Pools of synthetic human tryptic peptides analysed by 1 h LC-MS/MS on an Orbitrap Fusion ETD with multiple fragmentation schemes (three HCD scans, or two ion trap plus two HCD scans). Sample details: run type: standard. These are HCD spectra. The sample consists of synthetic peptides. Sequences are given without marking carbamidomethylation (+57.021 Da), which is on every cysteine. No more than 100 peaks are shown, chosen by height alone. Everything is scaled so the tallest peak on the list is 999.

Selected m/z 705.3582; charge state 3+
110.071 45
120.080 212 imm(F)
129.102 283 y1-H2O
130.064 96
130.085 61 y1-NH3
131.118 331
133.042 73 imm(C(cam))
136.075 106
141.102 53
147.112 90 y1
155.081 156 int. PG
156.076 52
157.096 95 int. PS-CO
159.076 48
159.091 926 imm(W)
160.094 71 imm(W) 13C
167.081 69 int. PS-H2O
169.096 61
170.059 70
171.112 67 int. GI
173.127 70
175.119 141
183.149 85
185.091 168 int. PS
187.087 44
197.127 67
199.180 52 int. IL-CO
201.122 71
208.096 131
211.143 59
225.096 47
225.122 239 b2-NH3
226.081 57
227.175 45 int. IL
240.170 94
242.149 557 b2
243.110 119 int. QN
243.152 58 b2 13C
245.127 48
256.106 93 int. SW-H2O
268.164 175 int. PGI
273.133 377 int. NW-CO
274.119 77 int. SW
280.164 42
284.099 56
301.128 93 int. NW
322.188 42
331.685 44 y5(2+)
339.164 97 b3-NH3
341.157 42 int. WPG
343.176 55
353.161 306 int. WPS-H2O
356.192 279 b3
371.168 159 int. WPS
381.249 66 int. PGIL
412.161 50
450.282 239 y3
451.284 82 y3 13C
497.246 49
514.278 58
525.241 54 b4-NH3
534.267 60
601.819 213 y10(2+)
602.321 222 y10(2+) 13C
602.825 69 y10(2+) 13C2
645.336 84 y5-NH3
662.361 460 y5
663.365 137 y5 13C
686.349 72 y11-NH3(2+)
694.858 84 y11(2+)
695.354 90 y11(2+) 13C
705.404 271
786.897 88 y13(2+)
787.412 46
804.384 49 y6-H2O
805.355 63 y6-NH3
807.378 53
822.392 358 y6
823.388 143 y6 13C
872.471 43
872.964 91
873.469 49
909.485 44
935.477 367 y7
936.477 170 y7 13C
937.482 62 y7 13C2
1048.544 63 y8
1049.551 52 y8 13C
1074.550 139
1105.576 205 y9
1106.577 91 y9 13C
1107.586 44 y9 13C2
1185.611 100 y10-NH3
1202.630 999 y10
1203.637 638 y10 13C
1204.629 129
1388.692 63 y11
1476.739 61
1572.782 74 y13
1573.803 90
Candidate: LQNWPSWPGILCPDRFK
How sure: very strong
PTMs: only the fixed ones
Theoretical neutral mass: 2113.0568 Da
Cleavages seen: 12 of 16
Neutral mass: 2113.053 Da